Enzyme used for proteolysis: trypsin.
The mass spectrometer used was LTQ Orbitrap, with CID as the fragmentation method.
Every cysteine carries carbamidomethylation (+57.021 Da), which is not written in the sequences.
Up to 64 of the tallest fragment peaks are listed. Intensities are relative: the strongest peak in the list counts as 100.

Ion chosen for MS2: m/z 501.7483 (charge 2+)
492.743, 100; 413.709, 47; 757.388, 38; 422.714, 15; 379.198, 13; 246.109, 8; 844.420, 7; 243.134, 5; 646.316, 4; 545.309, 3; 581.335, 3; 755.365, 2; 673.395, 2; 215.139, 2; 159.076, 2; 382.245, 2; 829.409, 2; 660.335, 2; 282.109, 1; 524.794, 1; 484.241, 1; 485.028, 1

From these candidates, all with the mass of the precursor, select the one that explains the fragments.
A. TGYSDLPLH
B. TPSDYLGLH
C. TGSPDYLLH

C

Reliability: confident, 99%
Labelled peaks: b2 at 159.076, b3 at 246.109, y6^2+ at 379.198, y3 at 382.245, y7-18^2+ at 413.709, y7^2+ at 422.714, precursor-18^2+ at 492.743, y4 at 545.309, y5 at 660.335, y6 at 757.388, b8-18 at 829.409, y7 at 844.420